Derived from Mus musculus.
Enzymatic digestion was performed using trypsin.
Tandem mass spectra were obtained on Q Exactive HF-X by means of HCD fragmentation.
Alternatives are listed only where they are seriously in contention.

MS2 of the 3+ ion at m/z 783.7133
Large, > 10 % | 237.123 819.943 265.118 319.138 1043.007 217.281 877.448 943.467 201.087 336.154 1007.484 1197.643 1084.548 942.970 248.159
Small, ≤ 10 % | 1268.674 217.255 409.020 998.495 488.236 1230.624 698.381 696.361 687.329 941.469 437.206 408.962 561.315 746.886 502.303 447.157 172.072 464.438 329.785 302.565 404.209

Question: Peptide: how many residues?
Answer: The peptide is 21 residues long.

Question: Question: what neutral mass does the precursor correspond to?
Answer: It is 2348.118 Da, since (m/z − 1.00728) × 3 gives that value.

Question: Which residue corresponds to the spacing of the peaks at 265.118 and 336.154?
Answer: gap=71.036; residue=alanine (A); residue mass=71.037

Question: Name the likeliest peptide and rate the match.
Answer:
#1 TYAEMDPTTAALEKEHEAITK (firm, 99%)

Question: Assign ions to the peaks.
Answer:
201.087 internal-AE
237.123 a2
248.159 y2
265.118 b2
336.154 b3
561.315 y5
698.381 y6
819.943 y15^2
877.448 y16^2
942.970 y17^2
943.467 y17^2 13C
998.495 y18-H2O^2
1007.484 y18^2
1043.007 y19^2
1084.548 y9
1197.643 y10
1268.674 y11

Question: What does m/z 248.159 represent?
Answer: Ion y2 is the peak at m/z 248.159: the last 2 residues (TK), charge 1+.

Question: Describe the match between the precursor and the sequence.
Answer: Error -1.1 ppm vs. calculated m/z 783.7141.

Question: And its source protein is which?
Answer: Histone acetyltransferase KAT8 (Kat8, Q9D1P2), residues 155 to 175.